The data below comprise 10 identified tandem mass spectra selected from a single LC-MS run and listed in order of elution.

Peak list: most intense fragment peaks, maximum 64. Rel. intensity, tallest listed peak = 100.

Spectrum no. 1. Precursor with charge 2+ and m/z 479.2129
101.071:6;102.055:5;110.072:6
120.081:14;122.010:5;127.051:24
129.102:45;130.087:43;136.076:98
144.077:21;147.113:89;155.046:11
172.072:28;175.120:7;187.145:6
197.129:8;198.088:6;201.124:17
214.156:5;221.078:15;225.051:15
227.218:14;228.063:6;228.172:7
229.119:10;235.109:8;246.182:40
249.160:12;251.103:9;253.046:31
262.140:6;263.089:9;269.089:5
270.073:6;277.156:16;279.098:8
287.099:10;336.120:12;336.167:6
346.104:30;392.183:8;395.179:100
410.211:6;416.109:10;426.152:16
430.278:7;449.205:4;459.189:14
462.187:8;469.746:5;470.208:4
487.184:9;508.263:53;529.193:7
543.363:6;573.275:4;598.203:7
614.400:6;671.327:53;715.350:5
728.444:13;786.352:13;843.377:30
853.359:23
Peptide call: NGDYLC[+45.9877]VK
Confidence: 0.90
Peak identities: y(1)-H2O at 129.10 | y(1)-NH3 at 130.09 | imm Y at 136.08 | a(2) at 144.08 | y(1) at 147.11 | b(2)-NH3 at 155.05 | b(2) at 172.07 | y(2)-H2O at 228.17 | y(2) at 246.18 | int YL-CO at 249.16 | int DY-CO at 251.10 | int LC[+45.9877] at 263.09 | b(3)-H2O at 269.09 | b(3)-NH3 at 270.07 | int YL at 277.16 | int DY at 279.10 | b(3) at 287.10 | int GDY at 336.12 | y(5)++ at 336.17 | int DYL at 392.18 | y(3) at 395.18 | int YLC[+45.9877] at 426.15 | int GDYL at 449.21 | parent-H2O++ at 470.21 | y(4) at 508.26 | y(5) at 671.33 | y(6) at 786.35 | y(7) at 843.38

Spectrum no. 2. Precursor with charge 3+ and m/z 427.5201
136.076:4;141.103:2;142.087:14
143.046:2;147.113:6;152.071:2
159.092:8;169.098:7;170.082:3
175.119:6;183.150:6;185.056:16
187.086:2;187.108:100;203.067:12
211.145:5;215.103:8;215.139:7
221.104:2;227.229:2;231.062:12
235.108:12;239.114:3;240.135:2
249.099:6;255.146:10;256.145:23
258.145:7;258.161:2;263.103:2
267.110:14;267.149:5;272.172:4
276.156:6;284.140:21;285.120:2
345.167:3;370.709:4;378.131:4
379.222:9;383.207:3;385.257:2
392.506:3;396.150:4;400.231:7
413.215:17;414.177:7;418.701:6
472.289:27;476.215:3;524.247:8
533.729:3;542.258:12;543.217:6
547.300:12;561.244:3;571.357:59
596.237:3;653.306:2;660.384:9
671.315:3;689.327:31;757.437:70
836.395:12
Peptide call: DVDDFFEHEK
Confidence: 0.99
Formula: C57H77N13O21
Monoisotopic mass: 1279.5357 Da
Intensity explained: 37%
Stretches of unproven order: D1-V2
Peak identities: y(1) at 147.11 | a(2) at 187.11 | b(2) at 215.10 | y(2)-H2O at 258.15 | y(2) at 276.16 | y(5)++ at 345.17 | int DDF at 378.13 | int EHE at 396.15 | y(3) at 413.22 | int FEH at 414.18 | y(6)++ at 418.70 | y(7)++ at 476.22 | y(4)-H2O at 524.25 | y(8)++ at 533.73 | y(4) at 542.26 | int FEHE at 543.22 | int FFEH at 561.24 | y(5)-H2O at 671.32 | y(5) at 689.33 | y(6) at 836.40

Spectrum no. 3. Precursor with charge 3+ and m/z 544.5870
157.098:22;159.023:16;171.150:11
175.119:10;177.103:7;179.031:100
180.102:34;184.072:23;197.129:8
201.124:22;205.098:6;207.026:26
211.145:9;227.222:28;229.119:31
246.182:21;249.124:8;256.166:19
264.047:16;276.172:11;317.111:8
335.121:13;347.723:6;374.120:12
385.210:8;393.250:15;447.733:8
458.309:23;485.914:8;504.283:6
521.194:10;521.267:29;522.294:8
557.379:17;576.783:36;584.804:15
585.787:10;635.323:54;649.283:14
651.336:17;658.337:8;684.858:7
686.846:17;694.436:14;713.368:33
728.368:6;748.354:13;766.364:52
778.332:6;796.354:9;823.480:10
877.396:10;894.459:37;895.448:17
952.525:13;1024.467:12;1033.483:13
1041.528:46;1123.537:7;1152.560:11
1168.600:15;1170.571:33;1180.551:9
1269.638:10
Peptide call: GC[+45.9877]GVVEFKDEEFVK
Confidence: 0.90
Peak identities: int GV at 157.10 | a(2) at 179.03 | y(3)++ at 197.13 | int VE-CO at 201.12 | b(2) at 207.03 | int VE at 229.12 | y(2) at 246.18 | int GVV at 256.17 | b(3) at 264.05 | int FK at 276.17 | int DEE at 374.12 | int GVVE at 385.21 | y(3) at 393.25 | y(7)++ at 447.73 | y(4)-H2O at 504.28 | y(8)++ at 521.27 | y(4) at 522.29 | y(9)-H2O++ at 576.78 | y(9)++ at 585.79 | y(10)++ at 635.32 | y(5) at 651.34 | y(11)++ at 684.86 | y(12)++ at 713.37 | y(6)-H2O at 748.35 | y(6) at 766.36 | y(7) at 894.46 | y(8) at 1041.53 | y(9)-H2O at 1152.56 | y(9) at 1170.57 | y(10) at 1269.64
Further peaks fit a co-eluting peptide: IM[Oxidation]GFSEEEHVGLLR [z=3] - y(1) at 175.12 | y(4) at 458.31 | y(5) at 557.38 | y(6) at 694.44 | y(7) at 823.48 | y(8) at 952.53 | y(10) at 1168.60

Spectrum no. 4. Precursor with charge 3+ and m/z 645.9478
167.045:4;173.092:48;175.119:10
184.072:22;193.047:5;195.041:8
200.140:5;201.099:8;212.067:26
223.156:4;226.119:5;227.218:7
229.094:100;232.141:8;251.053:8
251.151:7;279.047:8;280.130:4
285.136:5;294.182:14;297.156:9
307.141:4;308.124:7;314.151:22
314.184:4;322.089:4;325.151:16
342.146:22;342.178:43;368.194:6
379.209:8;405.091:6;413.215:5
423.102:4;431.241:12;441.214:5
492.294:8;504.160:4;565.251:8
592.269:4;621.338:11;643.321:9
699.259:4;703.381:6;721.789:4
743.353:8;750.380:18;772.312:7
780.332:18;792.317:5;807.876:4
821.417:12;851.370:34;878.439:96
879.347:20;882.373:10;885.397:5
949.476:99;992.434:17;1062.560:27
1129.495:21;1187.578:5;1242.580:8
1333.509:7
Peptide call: TAC[+45.9877]EGSVLHLSC[+45.9877]PDHFK
Confidence: 0.90
Peak identities: b(2) at 173.09 | y(2) at 294.18 | b(3) at 322.09 | y(3) at 431.24 | y(9)++ at 565.25 | y(5) at 643.32 | y(13)++ at 743.35 | y(6) at 792.32 | y(14)++ at 807.88 | y(7) at 879.35 | y(15)++ at 882.37 | y(8) at 992.43 | y(9) at 1129.50 | y(10) at 1242.58
Further peaks fit a co-eluting peptide: NNLAGAEELFGR [z=2] - y(1) at 175.12 | b(2) at 229.09 | y(2) at 232.14 | b(3) at 342.18 | y(3) at 379.21 | b(4) at 413.22 | y(4) at 492.29 | y(5) at 621.34 | y(6) at 750.38 | y(7) at 821.42 | y(8) at 878.44 | y(9) at 949.48 | y(10) at 1062.56

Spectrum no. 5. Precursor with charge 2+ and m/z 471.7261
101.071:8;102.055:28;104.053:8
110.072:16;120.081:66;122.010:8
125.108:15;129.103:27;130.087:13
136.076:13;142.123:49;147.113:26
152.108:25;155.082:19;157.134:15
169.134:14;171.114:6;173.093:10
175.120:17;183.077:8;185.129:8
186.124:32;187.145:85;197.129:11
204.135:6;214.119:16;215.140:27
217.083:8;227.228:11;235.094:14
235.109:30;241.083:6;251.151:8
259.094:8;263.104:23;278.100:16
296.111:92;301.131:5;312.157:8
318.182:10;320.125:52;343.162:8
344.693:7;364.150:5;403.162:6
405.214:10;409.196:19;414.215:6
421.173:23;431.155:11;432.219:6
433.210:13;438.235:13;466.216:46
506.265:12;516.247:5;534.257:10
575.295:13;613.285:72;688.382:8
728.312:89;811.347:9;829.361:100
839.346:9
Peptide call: LTDFGLC[+45.9877]K
Confidence: 0.90
Peak identities: imm F at 120.08 | y(1)-H2O at 129.10 | y(1)-NH3 at 130.09 | y(1) at 147.11 | int GL at 171.11 | a(2) at 187.15 | b(2)-H2O at 197.13 | b(2) at 215.14 | int TD at 217.08 | int DF-CO at 235.11 | int DF at 263.10 | y(2)-H2O at 278.10 | y(2) at 296.11 | b(3)-H2O at 312.16 | int FGL at 318.18 | int DFG at 320.13 | int TDF at 364.15 | y(3) at 409.20 | int TDFG at 421.17 | int DFGL at 433.21 | y(4) at 466.22 | a(5) at 506.27 | b(5)-H2O at 516.25 | b(5) at 534.26 | y(5) at 613.29 | y(6) at 728.31 | y(7)-H2O at 811.35 | y(7) at 829.36

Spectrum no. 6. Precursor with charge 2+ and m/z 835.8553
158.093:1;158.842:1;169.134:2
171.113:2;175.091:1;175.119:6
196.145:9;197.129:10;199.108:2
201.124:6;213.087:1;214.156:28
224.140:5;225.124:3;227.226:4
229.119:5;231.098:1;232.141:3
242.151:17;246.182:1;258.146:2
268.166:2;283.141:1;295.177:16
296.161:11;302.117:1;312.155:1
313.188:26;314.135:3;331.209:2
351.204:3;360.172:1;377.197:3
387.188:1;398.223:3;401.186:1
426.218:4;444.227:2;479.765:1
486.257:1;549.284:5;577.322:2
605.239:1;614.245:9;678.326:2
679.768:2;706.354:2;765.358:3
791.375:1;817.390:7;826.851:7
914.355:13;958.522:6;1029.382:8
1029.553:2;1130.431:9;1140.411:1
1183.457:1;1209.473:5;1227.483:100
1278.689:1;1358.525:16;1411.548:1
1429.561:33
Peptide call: QIAMPTDC[+45.9877]SESMVGR
Confidence: 0.90
Peak identities: y(1)-NH3 at 158.09 | int PT-CO at 171.11 | y(1) at 175.12 | int PT at 199.11 | a(2) at 214.16 | b(2)-H2O at 224.14 | b(2)-NH3 at 225.12 | y(2) at 232.14 | b(2) at 242.15 | b(3)-H2O at 295.18 | b(3)-NH3 at 296.16 | b(3) at 313.19 | int PTD at 314.14 | y(3) at 331.21 | int AMPT at 401.19 | b(4)-H2O at 426.22 | b(4) at 444.23 | y(5) at 549.28 | y(11)-H2O++ at 605.24 | y(11)++ at 614.25 | y(6) at 678.33 | y(12)++ at 679.77 | y(7) at 765.36 | parent-H2O++ at 826.85 | y(8) at 914.36 | y(9) at 1029.38 | y(10) at 1130.43 | y(11) at 1227.48 | y(12) at 1358.53 | y(13)-H2O at 1411.55 | y(13) at 1429.56

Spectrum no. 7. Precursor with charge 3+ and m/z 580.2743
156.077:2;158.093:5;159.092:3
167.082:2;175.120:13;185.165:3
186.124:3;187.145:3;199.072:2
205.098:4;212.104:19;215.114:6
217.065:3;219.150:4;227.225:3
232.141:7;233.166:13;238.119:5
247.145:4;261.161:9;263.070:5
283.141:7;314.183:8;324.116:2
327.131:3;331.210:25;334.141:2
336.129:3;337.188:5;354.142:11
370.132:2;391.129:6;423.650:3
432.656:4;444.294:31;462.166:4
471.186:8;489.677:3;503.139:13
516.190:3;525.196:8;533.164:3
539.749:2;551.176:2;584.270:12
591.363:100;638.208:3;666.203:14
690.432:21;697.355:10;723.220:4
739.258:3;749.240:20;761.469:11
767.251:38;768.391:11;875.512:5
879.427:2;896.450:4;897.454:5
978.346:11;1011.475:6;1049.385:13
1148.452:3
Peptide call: DTHC[+45.9877]YTPNAVFIVGR
Confidence: 0.90
Peak identities: y(1)-NH3 at 158.09 | y(1) at 175.12 | b(2)-H2O at 199.07 | int PN at 212.10 | y(2)-NH3 at 215.11 | int VF-CO at 219.15 | y(2) at 232.14 | int FI-CO at 233.17 | int VF at 247.15 | int FI at 261.16 | int PNA at 283.14 | y(3)-NH3 at 314.18 | y(3) at 331.21 | b(3)-H2O at 336.13 | b(3) at 354.14 | b(7)-H2O++ at 423.65 | b(7)++ at 432.66 | y(4) at 444.29 | b(8)++ at 489.68 | b(4) at 503.14 | b(9)-H2O++ at 516.19 | b(9)++ at 525.20 | int THC[+45.9877]Y at 551.18 | y(5) at 591.36 | a(5) at 638.21 | b(5) at 666.20 | y(6) at 690.43 | a(6) at 739.26 | b(6)-H2O at 749.24 | y(7) at 761.47 | b(6) at 767.25 | y(8) at 875.51 | b(8) at 978.35 | b(9) at 1049.39 | b(10) at 1148.45

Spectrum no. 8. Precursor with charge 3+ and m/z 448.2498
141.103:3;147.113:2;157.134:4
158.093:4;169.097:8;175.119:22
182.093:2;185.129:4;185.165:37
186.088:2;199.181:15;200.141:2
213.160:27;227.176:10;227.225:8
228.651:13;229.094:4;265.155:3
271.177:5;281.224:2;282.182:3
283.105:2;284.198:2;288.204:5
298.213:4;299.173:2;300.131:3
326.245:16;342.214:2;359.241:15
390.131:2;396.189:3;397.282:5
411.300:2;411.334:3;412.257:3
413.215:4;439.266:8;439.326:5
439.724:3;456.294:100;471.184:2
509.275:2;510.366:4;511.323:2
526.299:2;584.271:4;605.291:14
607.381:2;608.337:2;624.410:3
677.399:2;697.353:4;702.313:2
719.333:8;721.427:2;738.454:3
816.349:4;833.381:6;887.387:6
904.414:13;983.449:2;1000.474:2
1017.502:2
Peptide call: LVILANNC[+45.9877]PALR
Confidence: 0.90
Peak identities: int PA-CO at 141.10 | int LA-CO at 157.13 | y(1)-NH3 at 158.09 | int PA at 169.10 | y(1) at 175.12 | int LA at 185.13 | a(2) at 185.17 | int AN at 186.09 | int IL-CO at 199.18 | b(2) at 213.16 | int IL at 227.18 | y(4)++ at 228.65 | int NN at 229.09 | y(2)-NH3 at 271.18 | int PAL at 282.18 | y(2) at 288.20 | int ILA at 298.21 | int LAN at 299.17 | int ANN at 300.13 | b(3) at 326.25 | y(3)-NH3 at 342.21 | y(3) at 359.24 | int VILA at 397.28 | a(4) at 411.33 | int ILAN at 412.26 | int LANN at 413.22 | y(4)-NH3 at 439.27 | b(4) at 439.33 | y(4) at 456.29 | b(5) at 510.37 | y(5) at 605.29 | b(6)-NH3 at 607.38 | b(6) at 624.41 | y(6)-NH3 at 702.31 | y(6) at 719.33 | b(7)-NH3 at 721.43 | b(7) at 738.45 | y(7)-NH3 at 816.35 | y(7) at 833.38 | y(8)-NH3 at 887.39 | y(8) at 904.41 | y(9)-NH3 at 1000.47 | y(9) at 1017.50

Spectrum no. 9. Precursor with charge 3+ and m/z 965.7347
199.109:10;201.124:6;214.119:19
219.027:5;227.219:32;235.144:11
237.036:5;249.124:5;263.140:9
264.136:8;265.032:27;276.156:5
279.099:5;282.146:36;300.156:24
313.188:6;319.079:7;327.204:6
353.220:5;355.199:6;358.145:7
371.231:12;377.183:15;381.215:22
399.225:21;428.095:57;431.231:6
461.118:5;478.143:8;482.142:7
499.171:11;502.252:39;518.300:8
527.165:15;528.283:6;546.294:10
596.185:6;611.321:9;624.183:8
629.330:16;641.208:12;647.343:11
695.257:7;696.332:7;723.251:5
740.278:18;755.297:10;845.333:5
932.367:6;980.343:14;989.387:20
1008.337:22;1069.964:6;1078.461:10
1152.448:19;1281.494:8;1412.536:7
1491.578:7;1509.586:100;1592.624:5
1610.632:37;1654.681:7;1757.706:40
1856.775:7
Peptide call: C[+45.9877]DYVNVPTTVFTPMEYGSC[+45.9877]GHPEEK
Confidence: 0.90
Peak identities: int PT at 199.11 | int TV at 201.12 | int VN at 214.12 | int YV-CO at 235.14 | a(2) at 237.04 | int FT at 249.12 | int YV at 263.14 | b(2) at 265.03 | y(2) at 276.16 | int DY at 279.10 | int PTT-H2O at 282.15 | int PTT at 300.16 | int VNV at 313.19 | int PME at 358.15 | int YVN at 377.18 | int VPTT at 399.23 | b(3) at 428.10 | a(4) at 499.17 | y(4) at 502.25 | b(4) at 527.17 | int PTTVF at 546.29 | b(5)-NH3 at 624.18 | b(5) at 641.21 | int PTTVFT at 647.34 | y(6) at 696.33 | b(6)-NH3 at 723.25 | b(6) at 740.28 | y(13)++ at 755.30 | y(7) at 845.33 | y(8) at 932.37 | y(9) at 989.39 | y(19)++ at 1078.46 | y(10) at 1152.45 | y(11) at 1281.49 | y(12) at 1412.54 | y(13)-H2O at 1491.58 | y(13) at 1509.59 | y(14)-H2O at 1592.62 | y(14) at 1610.63 | y(15) at 1757.71 | y(16) at 1856.78

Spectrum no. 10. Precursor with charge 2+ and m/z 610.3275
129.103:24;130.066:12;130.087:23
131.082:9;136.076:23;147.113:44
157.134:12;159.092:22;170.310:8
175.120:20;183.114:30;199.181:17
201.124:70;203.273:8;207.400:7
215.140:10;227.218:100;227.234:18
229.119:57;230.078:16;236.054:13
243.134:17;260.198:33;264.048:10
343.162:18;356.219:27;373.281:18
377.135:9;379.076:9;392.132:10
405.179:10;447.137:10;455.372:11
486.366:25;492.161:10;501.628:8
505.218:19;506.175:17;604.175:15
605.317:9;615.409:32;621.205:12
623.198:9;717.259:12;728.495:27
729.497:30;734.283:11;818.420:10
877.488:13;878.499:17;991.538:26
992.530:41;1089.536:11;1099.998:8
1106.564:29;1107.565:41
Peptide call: LDNC[+45.9877]LELLIK
Confidence: 0.90
Peak identities: y(1)-H2O at 129.10 | y(1)-NH3 at 130.09 | y(1) at 147.11 | a(2) at 201.12 | b(2) at 229.12 | y(2) at 260.20 | b(3) at 343.16 | int LEL at 356.22 | y(3) at 373.28 | int NC[+45.9877]L at 377.14 | int DNC[+45.9877] at 379.08 | int C[+45.9877]LE at 392.13 | y(4) at 486.37 | b(4) at 492.16 | int C[+45.9877]LEL at 505.22 | int NC[+45.9877]LE at 506.18 | y(5) at 615.41 | b(6)-NH3 at 717.26 | y(6) at 728.50 | b(6) at 734.28 | y(7) at 877.49 | y(8) at 991.54 | y(9)-NH3 at 1089.54 | y(9) at 1106.56

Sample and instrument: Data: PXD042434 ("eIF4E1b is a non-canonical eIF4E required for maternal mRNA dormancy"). The sample material stems from Danio rerio. Anti-GFP agarose immunoprecipitation from oocyte or embryo lysates, on-bead tryptic digestion; nanoLC (PepMap C18, 120 min gradient) on Orbitrap Exploris 480 or Orbitrap Eclipse with FAIMS, data-dependent acquisition. Digestion: trypsin. Fragmentation = HCD.